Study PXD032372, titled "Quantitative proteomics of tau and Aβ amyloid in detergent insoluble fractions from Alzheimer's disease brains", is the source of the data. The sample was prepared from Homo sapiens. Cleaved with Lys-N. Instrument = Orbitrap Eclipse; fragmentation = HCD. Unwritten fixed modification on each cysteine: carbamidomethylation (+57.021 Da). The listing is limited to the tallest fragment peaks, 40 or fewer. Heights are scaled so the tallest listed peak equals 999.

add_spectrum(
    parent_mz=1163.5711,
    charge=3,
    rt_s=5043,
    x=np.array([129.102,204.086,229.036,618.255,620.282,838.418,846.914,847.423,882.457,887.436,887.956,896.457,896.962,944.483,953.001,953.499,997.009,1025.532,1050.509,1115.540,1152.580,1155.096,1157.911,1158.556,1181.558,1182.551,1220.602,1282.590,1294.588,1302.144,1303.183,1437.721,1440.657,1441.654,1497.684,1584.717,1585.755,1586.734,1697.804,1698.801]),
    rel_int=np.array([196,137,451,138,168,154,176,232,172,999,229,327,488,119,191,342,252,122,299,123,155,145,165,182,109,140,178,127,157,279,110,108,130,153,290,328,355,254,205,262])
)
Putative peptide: KCDVDIRKDLYANTVLSGGTTMYPGIADRMQ, probability 0.90
Chemical formula: C148H242N42O49S3 | Monoisotopic mass: 3487.6898 Da | Precursor mass error: +0.5 ppm
Peak assignments: b5 at 618.255; y5 at 620.282; b14-NH3²⁺ at 838.418; b14²⁺ at 846.914; b14²⁺ 13C at 847.423; b7 at 887.436; b15-NH3²⁺ at 887.956; b15²⁺ at 896.457; b15²⁺ 13C at 896.962; b16-NH3²⁺ at 944.483; b16²⁺ at 953.001; b16²⁺ 13C at 953.499; y9 at 1050.509; precursor-NH3³⁺ at 1157.911; y10 at 1181.558; y10 13C at 1182.551; y11 at 1282.590; y13 at 1440.657; y13 13C at 1441.654; y14 at 1497.684; y15 at 1584.717; y16 at 1697.804; y16 13C at 1698.801